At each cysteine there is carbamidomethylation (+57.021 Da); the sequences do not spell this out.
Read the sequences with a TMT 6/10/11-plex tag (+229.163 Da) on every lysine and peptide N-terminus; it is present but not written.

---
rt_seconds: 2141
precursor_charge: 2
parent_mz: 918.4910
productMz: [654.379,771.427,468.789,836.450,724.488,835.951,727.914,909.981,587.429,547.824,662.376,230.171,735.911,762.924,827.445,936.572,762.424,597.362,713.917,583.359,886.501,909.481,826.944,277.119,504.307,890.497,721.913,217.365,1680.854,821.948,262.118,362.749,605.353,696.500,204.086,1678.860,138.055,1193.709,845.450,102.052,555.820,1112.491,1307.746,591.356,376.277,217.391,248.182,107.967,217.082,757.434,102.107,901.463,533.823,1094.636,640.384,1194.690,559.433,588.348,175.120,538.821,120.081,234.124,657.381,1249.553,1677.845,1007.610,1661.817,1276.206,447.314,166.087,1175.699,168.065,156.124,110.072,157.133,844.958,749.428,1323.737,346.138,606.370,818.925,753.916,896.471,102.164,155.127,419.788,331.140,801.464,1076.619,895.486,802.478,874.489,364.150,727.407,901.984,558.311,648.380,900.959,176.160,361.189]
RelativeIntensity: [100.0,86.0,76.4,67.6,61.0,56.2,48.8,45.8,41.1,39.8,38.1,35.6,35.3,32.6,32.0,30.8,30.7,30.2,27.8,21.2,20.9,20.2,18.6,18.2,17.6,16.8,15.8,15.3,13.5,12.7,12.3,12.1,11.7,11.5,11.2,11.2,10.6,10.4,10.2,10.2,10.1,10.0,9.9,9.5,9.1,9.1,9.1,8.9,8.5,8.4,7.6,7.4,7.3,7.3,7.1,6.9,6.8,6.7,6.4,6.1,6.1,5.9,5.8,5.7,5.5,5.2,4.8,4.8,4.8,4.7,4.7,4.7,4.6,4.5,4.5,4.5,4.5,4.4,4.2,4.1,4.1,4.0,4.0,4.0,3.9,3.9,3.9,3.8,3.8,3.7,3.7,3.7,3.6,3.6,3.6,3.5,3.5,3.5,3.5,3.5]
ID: KHPDASVNFSEF, probability 99%
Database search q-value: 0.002 | Termini: one end was not made by the enzyme | Residues whose order the peaks leave open: P3-D4
Annotation: [(110.072, "immonium H"), (120.081, "immonium F"), (166.087, "y1"), (217.082, "internal-SE"), (230.171, "cleaved tag"), (234.124, "internal-NF-CO"), (262.118, "internal-NF"), (277.119, "y2-H2O"), (361.189, "internal-VNF"), (364.150, "y3-H2O"), (538.821, "b6-H2O^2"), (547.824, "b6^2"), (559.433, "a1"), (587.429, "b1"), (588.348, "b7-H2O^2"), (597.362, "b7^2"), (654.379, "b8^2"), (696.500, "a2"), (724.488, "b2"), (727.914, "b9^2"), (762.424, "b10-H2O^2"), (762.924, "b10-NH3^2"), (771.427, "b10^2"), (826.944, "b11-H2O^2"), (827.445, "b11-NH3^2"), (835.951, "b11^2"), (836.450, "b11^2 M+1"), (909.481, "prec-H2O^2"), (909.981, "prec-NH3^2"), (936.572, "b4"), (1007.610, "b5"), (1076.619, "b6-H2O"), (1094.636, "b6"), (1112.491, "y10"), (1175.699, "b7-H2O"), (1193.709, "b7"), (1249.553, "y11"), (1307.746, "b8")]

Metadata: The biological material was derived from Rattus norvegicus. Experimental condition: material: adenohypophysis; multiplexed conditions: negative control and GnRH (gonadorelin) treated. Peptides were generated by digestion with trypsin. MS/MS on Q Exactive HF, fragmentation by HCD.